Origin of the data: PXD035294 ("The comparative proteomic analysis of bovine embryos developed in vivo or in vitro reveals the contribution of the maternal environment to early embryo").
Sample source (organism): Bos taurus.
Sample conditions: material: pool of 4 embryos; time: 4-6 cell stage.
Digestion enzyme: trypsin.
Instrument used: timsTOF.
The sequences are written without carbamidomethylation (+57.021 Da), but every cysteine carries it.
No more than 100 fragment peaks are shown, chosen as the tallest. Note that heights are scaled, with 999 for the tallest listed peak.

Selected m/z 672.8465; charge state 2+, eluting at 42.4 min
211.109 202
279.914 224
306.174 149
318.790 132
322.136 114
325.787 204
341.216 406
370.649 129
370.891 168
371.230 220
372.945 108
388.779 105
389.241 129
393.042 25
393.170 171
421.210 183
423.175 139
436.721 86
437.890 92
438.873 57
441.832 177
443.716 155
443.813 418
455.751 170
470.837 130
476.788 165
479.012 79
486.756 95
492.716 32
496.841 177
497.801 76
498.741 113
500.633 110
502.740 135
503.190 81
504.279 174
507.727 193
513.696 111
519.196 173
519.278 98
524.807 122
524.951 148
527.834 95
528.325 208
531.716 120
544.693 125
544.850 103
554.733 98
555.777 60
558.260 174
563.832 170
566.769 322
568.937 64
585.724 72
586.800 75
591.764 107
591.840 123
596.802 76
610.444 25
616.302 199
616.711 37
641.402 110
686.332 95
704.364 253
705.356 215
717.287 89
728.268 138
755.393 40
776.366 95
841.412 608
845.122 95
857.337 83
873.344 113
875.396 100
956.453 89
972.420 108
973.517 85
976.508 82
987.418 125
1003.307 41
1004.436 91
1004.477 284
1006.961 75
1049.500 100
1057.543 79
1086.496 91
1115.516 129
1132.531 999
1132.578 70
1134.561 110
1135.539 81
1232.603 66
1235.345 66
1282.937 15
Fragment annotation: y3 +ELK = 389.241; y5 +WE = 704.364; y6 +H = 841.412; y6++ = 421.210; y7 +Y = 1004.477; y7++ = 502.740; y8 +Q = 1132.531; y8++ = 566.769; y9++ +V = 616.302; b3 +IVQ = 341.216; b4 +Y = 504.279; b7 +HWE = 956.453; y3-H2O = 371.230; y8-NH3 = 1115.516; y8-NH3++ = 558.260
Rank 1: IVQYHWEELK, probability 99%
Modifications: none; Calculated monoisotopic mass: 1343.6874 Da; Precursor error: -6.6 ppm; Taxon: Bos taurus; Stretches of unproven order: W6-E7, E8-K10